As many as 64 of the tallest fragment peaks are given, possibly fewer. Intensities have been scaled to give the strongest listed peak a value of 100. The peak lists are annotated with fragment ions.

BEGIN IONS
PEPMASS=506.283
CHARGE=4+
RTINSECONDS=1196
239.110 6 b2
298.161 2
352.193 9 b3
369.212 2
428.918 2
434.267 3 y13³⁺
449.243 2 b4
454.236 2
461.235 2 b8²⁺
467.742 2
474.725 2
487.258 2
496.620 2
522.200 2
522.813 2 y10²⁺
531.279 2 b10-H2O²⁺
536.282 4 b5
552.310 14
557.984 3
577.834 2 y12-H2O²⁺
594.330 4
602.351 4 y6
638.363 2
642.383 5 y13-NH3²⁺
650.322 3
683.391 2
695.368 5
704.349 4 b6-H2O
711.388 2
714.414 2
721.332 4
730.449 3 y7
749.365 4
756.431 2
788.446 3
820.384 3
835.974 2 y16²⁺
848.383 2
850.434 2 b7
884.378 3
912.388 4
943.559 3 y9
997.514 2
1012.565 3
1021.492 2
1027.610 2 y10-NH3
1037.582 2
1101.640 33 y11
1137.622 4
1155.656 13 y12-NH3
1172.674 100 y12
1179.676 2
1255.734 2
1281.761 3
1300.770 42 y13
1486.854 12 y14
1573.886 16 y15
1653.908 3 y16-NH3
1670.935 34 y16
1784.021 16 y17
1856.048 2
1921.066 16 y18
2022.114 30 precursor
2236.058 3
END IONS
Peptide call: THLPSWKAGTGRKSVAGLR
Match probability: 0.99
PTMs: none
Formula: C89H148N30O24
Bonds covered: 12 of 18
Organism: Homo sapiens
Precursor neutral mass: 2021.103 Da
Order not fixed by the main ion series: G11-R12, S14-R19

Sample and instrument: The biological material was derived from Homo sapiens. Pleural effusion cells lysed; HLA class I complexes immunoprecipitated with W6/32 on Protein A resin, eluted with 10% acetic acid, filtered through a 5 kDa cutoff; Evosep One Whisper 20 SPD, timsTOF Pro 2 DDA with iRT peptides. Conditions of this sample: material: pleural effusion cells; clinical group: epithelioid malignant pleural mesothelioma; extract: HLA class I peptides (W6/32 immunoprecipitation). No protease was added before measurement. Mass spectrometer used: Bruker Daltonics timsTOF series.